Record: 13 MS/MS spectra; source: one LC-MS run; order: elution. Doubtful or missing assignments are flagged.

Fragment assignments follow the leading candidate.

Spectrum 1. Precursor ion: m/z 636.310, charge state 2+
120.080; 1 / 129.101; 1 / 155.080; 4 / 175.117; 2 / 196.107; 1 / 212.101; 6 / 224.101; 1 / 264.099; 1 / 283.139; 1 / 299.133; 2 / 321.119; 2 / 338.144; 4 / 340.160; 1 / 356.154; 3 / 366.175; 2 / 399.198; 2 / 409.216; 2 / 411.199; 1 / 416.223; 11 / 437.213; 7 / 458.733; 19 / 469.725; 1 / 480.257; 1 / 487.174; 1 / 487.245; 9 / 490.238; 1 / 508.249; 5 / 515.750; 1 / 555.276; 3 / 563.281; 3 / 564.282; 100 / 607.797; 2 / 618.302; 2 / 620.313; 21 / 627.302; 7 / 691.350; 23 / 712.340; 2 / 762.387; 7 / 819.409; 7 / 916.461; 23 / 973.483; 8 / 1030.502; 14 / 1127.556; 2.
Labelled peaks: 120.080 is imm(F), 155.080 is internal PG, 175.117 is y1, 212.101 is internal PGG, 224.101 is b3-H2O, 283.139 is internal GPGA, 299.133 is b4, 338.144 is b5-H2O, 356.154 is b5, 366.175 is internal PGGPG, 399.198 is y4-NH3, 416.223 is y4, 437.213 is internal PGGPGA, 458.733 is y10^2, 487.245 is y11^2, 515.750 is y12^2, 564.282 is y13^2, 607.797 is y14^2, 620.313 is y6, 627.302 is precursor-H2O^2, 691.350 is y7, 762.387 is y8, 819.409 is y9, 916.461 is y10, 973.483 is y11, 1030.502 is y12, 1127.556 is y13
Proposed sequence: GSPGGPGAAGFP[Oxidation]GAR
Chance of being right: 70%

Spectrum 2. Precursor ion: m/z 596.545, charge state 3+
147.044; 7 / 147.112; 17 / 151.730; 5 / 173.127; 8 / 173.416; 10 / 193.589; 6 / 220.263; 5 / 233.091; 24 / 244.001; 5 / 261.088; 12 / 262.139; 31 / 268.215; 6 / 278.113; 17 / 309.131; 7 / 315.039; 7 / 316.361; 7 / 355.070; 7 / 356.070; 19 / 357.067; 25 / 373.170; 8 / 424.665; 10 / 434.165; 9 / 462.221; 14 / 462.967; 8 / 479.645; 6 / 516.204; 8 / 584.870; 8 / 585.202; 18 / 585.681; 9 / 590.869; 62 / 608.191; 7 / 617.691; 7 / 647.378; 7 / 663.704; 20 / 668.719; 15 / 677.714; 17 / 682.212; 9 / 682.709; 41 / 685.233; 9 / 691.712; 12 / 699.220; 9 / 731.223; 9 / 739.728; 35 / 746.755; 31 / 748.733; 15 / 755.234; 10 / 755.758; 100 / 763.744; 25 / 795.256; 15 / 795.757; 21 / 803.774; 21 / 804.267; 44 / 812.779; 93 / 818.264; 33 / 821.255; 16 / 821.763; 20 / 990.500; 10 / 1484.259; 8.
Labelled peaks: 147.112 is y1, 261.088 is b2-NH3, 262.139 is y2, 278.113 is b2, 373.170 is y3-H2O, 462.221 is y4, 590.869 is precursor-NH3^3, 677.714 is y10^2, 746.755 is y12-H2O^2, 755.758 is y12^2, 803.774 is y13-H2O^2, 804.267 is y13-NH3^2, 812.779 is y13^2
Proposed sequence: YNGVFQEC[Carboxymethyl]C[Carboxymethyl]QAEDK + a calcium ion in place of two protons (+37.947 Da) (site open)
Chance of being right: 40%

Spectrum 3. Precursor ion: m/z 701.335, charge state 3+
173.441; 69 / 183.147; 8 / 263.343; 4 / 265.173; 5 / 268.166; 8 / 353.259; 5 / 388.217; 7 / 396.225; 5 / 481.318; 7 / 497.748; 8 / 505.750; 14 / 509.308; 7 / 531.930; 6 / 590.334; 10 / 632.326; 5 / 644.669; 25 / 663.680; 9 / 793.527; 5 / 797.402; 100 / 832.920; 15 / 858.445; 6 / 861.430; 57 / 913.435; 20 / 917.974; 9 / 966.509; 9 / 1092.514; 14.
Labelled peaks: 388.217 is y4, 505.750 is y11^2, 832.920 is y19^2, 913.435 is y10, 1092.514 is b13
Proposed sequence: GEPGPPGPAGFAGPPGADGQP[Oxidation]GAK
Chance of being right: 35%

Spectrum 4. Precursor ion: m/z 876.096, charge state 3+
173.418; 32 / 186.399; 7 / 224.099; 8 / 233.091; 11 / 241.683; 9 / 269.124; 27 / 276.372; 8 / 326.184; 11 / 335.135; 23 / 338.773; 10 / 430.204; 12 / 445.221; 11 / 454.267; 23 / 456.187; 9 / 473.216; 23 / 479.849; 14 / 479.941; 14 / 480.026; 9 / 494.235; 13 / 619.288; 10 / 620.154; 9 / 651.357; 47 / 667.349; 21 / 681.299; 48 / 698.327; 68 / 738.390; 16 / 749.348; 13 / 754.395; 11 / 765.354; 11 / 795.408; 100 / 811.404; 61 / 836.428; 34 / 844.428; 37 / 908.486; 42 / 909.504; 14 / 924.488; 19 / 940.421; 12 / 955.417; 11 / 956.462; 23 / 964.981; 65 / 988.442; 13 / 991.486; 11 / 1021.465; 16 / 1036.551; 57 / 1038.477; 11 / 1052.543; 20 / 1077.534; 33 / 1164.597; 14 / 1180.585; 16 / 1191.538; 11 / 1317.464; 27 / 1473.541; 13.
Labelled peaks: 269.124 is internal PGN, 326.184 is y7^2, 445.221 is a5, 456.187 is b5-NH3, 473.216 is b5, 494.235 is internal PGNPGA, 651.357 is y7, 681.299 is b8-NH3, 698.327 is b8, 738.390 is y8, 795.408 is y9, 836.428 is y19^2, 908.486 is y10, 955.417 is b11, 956.462 is y22-NH3^2, 964.981 is y22^2, 991.486 is y23-H2O^2, 1036.551 is y12, 1077.534 is y25^2, 1164.597 is y13
Proposed sequence: GFPGNPGAP[Oxidation]GSPGPAGQQGAIGSPGPAGPR
Chance of being right: 20%
Alternative assignments: GFPGNPGAPGSP[Oxidation]GPAGQQGAIGSPGPAGPR [15%]

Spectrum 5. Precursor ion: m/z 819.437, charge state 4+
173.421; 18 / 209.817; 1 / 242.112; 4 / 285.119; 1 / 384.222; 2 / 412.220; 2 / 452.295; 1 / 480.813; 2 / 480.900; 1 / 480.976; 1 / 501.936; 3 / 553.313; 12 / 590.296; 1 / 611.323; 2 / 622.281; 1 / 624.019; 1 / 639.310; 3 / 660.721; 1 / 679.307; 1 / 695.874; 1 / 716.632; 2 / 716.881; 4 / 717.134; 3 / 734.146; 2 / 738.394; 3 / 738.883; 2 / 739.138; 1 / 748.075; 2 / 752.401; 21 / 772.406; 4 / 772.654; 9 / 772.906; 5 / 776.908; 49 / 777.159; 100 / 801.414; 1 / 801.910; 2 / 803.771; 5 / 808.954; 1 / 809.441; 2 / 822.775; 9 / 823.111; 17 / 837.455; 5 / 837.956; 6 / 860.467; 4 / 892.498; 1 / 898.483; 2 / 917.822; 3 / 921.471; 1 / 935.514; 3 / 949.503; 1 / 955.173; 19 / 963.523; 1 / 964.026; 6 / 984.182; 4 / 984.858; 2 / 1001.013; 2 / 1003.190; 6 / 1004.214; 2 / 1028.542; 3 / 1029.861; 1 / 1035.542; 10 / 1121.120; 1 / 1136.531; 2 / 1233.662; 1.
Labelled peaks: 242.112 is internal PGS, 285.119 is internal P[Oxidation]GN, 384.222 is a5, 412.220 is b5, 501.936 is y16^3, 553.313 is y12^2, 624.019 is y20^3, 679.307 is b8-NH3, 695.874 is y15^2, 752.401 is y16^2, 776.908 is y34^4, 777.159 is y34^4+i, 801.414 is b18^2, 801.910 is b18^2+i, 803.771 is y26^3, 822.775 is y27^3, 823.111 is y27^3+i, 837.455 is y18^2, 837.956 is y18^2+i, 860.467 is y28^3, 892.498 is y10, 898.483 is y29^3, 935.514 is y20^2, 955.173 is y31^3, 964.026 is y21^2, 984.182 is y32^3, 1003.190 is y33^3, 1028.542 is y22^2, 1035.542 is y34^3, 1233.662 is y27^2
Proposed sequence: GLPGSP[Oxidation]GNIGPAGKEGPVGLP[Oxidation]GIDGRPGPIGPAGAR
Chance of being right: 60%
Alternative assignments: GLP[Oxidation]GSPGNIGPAGKEGPVGLP[Oxidation]GIDGRPGPIGPAGAR [5%]

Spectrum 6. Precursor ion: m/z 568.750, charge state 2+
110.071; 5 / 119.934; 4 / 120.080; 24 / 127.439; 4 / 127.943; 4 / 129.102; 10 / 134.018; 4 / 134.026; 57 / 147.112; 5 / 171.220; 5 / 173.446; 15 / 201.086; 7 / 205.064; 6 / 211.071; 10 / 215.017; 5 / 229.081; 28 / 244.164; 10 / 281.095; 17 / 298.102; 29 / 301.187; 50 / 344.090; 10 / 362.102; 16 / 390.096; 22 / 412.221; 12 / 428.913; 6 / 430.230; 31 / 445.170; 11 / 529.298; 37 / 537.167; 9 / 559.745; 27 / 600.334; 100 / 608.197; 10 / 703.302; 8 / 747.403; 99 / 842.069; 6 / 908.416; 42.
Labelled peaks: 120.080 is imm(F), 129.102 is y1-H2O, 147.112 is y1, 201.086 is a2, 211.071 is b2-H2O, 229.081 is b2, 244.164 is y2, 301.187 is y3, 362.102 is a3, 390.096 is b3, 412.221 is y4-H2O, 430.230 is y4, 529.298 is y5, 537.167 is b4, 559.745 is precursor-H2O^2, 600.334 is y6, 608.197 is b5, 747.403 is y7, 908.416 is y8
Proposed sequence: [Formyl]-EAC[Carboxymethyl]FAVEGPK
Chance of being right: 90%

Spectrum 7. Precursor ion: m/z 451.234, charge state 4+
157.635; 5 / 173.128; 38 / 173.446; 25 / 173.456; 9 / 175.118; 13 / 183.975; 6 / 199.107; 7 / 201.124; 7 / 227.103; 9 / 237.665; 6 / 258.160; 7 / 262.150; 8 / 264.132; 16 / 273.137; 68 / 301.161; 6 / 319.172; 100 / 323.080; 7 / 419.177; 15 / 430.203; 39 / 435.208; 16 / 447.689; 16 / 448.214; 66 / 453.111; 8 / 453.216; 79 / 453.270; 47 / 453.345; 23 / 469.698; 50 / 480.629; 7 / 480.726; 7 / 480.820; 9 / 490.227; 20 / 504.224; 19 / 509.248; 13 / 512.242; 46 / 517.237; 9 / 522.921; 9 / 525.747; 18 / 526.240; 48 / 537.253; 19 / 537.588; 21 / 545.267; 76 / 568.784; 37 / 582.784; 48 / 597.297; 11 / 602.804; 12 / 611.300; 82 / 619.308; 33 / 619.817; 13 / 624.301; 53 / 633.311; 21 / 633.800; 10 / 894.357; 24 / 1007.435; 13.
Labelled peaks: 173.128 is a2, 175.118 is y1, 201.124 is b2, 262.150 is y2, 264.132 is y5-H2O^2, 273.137 is y5^2, 301.161 is y3-H2O, 319.172 is y3, 430.203 is y4-H2O, 448.214 is y4, 545.267 is y5
Proposed sequence: SLSQQIENIRSPEGSR with an M+1 precursor
Chance of being right: 75%
Alternative assignments: SLSQQIEN[Deamidated]IRSPEGSR [5%]

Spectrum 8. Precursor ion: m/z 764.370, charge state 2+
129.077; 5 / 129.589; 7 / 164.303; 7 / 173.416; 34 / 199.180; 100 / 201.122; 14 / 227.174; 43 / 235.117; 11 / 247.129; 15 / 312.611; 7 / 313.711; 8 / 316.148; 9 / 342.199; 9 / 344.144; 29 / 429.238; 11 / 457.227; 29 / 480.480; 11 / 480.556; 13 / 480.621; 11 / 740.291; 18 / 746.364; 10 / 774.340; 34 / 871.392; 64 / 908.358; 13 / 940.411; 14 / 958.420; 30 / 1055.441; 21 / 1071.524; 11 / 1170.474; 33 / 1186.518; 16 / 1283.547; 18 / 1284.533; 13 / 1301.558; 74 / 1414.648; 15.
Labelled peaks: 199.180 is a2, 201.122 is internal LS, 227.174 is b2, 235.117 is internal PH, 247.129 is y2, 316.148 is internal DLS, 342.199 is b3, 344.144 is internal LDD, 457.227 is b4, 774.340 is y6, 871.392 is y7, 940.411 is y8-H2O, 958.420 is y8, 1071.524 is y9, 1186.518 is y10, 1283.547 is y11-H2O, 1284.533 is y11-NH3, 1301.558 is y11, 1414.648 is y12
Proposed sequence: ILDDLSPHDQFDL
Chance of being right: 99%

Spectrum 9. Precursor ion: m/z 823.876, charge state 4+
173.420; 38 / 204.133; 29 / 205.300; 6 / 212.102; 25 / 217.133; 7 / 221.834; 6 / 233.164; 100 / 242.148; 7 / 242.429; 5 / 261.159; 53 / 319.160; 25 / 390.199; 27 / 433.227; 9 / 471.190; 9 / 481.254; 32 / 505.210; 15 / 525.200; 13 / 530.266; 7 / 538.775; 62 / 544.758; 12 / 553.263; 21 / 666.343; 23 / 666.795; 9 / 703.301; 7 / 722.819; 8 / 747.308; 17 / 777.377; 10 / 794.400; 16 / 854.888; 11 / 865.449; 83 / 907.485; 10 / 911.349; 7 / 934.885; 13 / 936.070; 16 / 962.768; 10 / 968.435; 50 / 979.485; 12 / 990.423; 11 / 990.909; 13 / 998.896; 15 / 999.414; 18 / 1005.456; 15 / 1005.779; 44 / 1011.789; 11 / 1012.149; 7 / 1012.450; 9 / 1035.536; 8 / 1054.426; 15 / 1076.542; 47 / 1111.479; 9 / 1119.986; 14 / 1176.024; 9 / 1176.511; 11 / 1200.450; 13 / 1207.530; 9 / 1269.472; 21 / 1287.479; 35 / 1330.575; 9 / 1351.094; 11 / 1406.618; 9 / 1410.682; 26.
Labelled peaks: 204.133 is y2, 233.164 is a2, 261.159 is b2, 319.160 is y3, 390.199 is b3, 553.263 is y5, 666.343 is y6, 777.377 is y7-NH3, 794.400 is y7, 854.888 is y14^2, 907.485 is y8, 936.070 is y23^3, 968.435 is y16^2, 990.423 is b16^2, 1035.536 is y9, 1207.530 is y20-NH3^2, 1410.682 is y12
Proposed sequence: FLEPFDIDDHQQVHC[Carboxymethyl]PYDQLQIYAN[Deamidated]GK
Chance of being right: 98%

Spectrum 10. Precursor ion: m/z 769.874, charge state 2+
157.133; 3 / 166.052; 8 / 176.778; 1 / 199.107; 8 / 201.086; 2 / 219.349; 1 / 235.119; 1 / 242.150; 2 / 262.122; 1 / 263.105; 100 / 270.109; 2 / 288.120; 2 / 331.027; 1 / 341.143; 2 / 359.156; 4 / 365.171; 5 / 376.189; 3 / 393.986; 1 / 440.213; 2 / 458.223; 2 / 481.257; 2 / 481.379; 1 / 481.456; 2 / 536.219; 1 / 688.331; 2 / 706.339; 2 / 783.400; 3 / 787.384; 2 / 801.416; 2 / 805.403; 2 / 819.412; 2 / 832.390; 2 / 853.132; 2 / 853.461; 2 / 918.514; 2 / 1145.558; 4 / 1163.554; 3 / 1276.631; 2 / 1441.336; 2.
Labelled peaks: 166.052 is y1, 199.107 is y2-CH4SO, 201.086 is internal EA, 263.105 is y2, 270.109 is b3-H2O, 288.120 is b3, 341.143 is b4-H2O, 359.156 is b4, 376.189 is y3, 440.213 is b5-H2O, 458.223 is b5, 1163.554 is b12, 1276.631 is b13
Proposed sequence: GTEAVGSTFLEAIPM[Oxidation]
Chance of being right: 85%

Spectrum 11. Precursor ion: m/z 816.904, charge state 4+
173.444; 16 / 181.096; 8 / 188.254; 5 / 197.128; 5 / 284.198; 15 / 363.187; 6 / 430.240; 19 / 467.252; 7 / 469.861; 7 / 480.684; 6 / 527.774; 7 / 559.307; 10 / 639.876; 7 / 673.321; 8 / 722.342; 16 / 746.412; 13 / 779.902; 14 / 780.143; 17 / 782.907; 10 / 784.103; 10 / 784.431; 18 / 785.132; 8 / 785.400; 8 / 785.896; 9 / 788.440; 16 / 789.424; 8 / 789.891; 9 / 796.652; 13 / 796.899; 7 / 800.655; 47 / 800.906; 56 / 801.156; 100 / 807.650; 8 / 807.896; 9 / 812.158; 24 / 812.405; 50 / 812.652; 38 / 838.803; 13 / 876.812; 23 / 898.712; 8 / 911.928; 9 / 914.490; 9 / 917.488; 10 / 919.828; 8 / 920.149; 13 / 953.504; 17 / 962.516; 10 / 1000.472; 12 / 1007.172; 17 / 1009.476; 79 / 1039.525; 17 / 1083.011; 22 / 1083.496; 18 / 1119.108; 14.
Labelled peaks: 181.096 is b2-CH4SO, 363.187 is y3, 527.774 is y9^2, 559.307 is y5, 746.412 is y19^3, 784.103 is y20^3, 784.431 is y20^3+i, 788.440 is y7, 800.655 is precursor-CH4SO^4, 800.906 is precursor-CH4SO^4+i, 801.156 is precursor-CH4SO^4+2i, 812.158 is precursor-H2O^4, 812.405 is precursor-NH3^4, 812.652 is precursor-NH3^4+i, 876.812 is y22^3, 917.488 is y8, 919.828 is y23^3, 953.504 is y24^3, 962.516 is y16^2, 1007.172 is y25^3, 1039.525 is y26^3, 1119.108 is y19^2
Proposed sequence: M[Oxidation]PC[Carboxymethyl]TEDYLSLILNRLC[Carboxymethyl]VLHEKTPVSEK with an M+1 precursor
Chance of being right: 75%
Alternative assignments: MP[Oxidation]C[Carboxymethyl]TEDYLSLILNRLC[Carboxymethyl]VLHEKTPVSEK with an M+1 precursor [25%]

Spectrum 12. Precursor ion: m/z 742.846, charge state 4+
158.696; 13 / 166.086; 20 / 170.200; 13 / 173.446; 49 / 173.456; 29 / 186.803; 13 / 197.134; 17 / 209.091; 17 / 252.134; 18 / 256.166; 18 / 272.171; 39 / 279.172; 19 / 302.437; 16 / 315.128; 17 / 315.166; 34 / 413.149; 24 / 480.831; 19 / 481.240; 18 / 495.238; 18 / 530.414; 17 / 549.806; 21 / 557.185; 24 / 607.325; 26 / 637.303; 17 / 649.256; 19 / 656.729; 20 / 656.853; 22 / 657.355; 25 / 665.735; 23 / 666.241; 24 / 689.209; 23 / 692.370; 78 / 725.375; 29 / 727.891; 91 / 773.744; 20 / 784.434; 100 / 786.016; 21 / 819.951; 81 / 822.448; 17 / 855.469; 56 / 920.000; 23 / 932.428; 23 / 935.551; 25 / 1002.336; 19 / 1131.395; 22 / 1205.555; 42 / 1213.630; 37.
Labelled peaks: 209.091 is b2-H2O, 256.166 is internal AAL, 272.171 is y2, 549.806 is y8^2, 607.325 is y9^2, 656.853 is y10^2, 657.355 is y10^2+i, 689.209 is b6, 692.370 is y11^2, 727.891 is y12^2, 784.434 is y13^2, 819.951 is y14^2, 855.469 is y15^2, 1002.336 is b9, 1213.630 is y9
Proposed sequence: EPAC[Carboxymethyl]DDPDTEQAALAAVDYINK[Carboxymethyl]HLPR
Chance of being right: 70%

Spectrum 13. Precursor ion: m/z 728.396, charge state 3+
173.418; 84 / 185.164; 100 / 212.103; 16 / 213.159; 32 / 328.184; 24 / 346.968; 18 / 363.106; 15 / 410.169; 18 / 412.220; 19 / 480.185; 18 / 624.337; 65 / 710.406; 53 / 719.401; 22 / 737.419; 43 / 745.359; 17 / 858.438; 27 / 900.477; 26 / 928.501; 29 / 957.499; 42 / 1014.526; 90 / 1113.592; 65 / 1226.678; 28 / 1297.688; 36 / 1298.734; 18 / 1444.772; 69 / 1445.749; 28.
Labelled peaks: 185.164 is a2, 212.103 is internal PN, 213.159 is b2, 328.184 is b3, 412.220 is internal PNTV, 624.337 is y5, 719.401 is y6-H2O, 737.419 is y6, 900.477 is y7, 928.501 is y16^2, 957.499 is b9, 1014.526 is y8, 1113.592 is y9, 1226.678 is y10, 1444.772 is y12
Proposed sequence: VLDPNTVFALVNYISFK[Carboxymethyl]GK
Chance of being right: 65%
Alternative assignments: VLDPNTVFALVNYISFKGK[Carboxymethyl] [5%]

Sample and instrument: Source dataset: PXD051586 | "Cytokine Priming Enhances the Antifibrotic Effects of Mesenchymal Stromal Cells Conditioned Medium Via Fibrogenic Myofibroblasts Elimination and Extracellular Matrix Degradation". organism=Homo sapiens. Digestion: trypsin. Instrument = Orbitrap Fusion.